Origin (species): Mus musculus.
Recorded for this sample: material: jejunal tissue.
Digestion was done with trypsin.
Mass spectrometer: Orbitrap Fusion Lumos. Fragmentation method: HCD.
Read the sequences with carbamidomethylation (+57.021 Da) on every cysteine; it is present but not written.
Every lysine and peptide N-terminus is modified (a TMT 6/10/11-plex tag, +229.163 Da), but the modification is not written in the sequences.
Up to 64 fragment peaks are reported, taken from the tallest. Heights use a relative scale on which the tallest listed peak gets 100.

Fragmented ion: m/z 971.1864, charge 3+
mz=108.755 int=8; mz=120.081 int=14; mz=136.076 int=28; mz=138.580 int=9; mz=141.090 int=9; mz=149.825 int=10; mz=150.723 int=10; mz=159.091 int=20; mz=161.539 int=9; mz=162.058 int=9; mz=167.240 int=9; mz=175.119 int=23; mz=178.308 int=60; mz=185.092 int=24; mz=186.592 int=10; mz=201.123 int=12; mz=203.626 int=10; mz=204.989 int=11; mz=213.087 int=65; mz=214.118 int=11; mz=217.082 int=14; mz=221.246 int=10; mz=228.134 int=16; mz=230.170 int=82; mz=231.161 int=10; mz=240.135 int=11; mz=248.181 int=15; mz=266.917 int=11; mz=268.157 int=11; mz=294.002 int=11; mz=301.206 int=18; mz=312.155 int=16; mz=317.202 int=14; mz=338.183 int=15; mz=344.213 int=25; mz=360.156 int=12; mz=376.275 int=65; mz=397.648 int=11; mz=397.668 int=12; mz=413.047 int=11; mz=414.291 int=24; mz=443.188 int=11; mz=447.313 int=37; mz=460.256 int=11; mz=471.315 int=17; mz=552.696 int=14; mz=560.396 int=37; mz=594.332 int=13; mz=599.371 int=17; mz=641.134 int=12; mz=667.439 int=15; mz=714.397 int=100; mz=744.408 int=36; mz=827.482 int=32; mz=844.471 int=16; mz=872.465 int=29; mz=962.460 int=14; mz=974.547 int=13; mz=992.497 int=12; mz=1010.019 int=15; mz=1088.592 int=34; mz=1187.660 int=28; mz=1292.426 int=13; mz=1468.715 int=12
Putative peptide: ALGAGDLFNVNDNSEYVETIIAK (confident)
Elemental formula: C124[13C]8H209N29[15N]2O42
Error: -0.2 ppm
Bonds covered: 12 of 22
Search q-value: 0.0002
Species: Mus musculus
Specificity: one end was not made by the enzyme
Residues the ladder does not order: A4-G5, N11-I20
Interpreted peaks: 714.397 b6; 230.170 whole tag; 376.275 y1; 447.313 y2; 560.396 y3; 1088.592 b9; 827.482 b7; 1187.660 b10; 136.076 immonium Y; 414.291 b2; 301.206 b1; 599.371 b5; 471.315 b3; 120.081 immonium F; 974.547 b8; 443.188 int(NVND)